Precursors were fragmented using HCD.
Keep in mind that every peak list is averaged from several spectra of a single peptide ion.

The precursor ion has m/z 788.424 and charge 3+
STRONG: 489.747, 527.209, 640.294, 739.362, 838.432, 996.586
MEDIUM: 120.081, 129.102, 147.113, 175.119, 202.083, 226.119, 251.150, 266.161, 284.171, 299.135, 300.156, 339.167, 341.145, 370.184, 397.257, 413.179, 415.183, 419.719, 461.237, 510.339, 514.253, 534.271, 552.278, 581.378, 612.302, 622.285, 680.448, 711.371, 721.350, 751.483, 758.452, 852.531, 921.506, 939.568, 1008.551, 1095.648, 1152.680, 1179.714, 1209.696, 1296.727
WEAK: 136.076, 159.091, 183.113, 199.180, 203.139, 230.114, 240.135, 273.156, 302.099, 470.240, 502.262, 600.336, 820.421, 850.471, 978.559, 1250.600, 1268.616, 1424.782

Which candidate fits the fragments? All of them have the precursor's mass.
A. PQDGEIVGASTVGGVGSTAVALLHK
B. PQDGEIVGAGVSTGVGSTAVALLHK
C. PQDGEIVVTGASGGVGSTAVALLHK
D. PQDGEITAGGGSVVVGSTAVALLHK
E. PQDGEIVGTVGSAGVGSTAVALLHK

C
Count the b and y ions that match: 19 for A, 18 for B, 22 for C, 16 for D and 18 for E.

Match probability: 99%
Assignments:
mz,ion
996.586,y10
739.362,b7
640.294,b6
527.209,b5
838.432,b8
284.171,y2
581.378,y5
226.119,b2
341.145,b3
680.448,y6
266.161,y2-H2O
751.483,y7
397.257,y3
852.531,y8
129.102,y1-H2O
1209.696,y13
1296.727,y14
939.568,y9
510.339,y4
1152.680,y12
612.302,a6
300.156,GEI internal
202.083,SGG internal
147.113,y1
711.371,a7
251.150,LH internal
622.285,b6-H2O
415.183,DGEI internal
1095.648,y11
721.350,b7-H2O
1268.616,b14
1424.782,y16
230.114,TGA internal
820.421,b8-H2O
302.099,DGE internal
1250.600,b14-H2O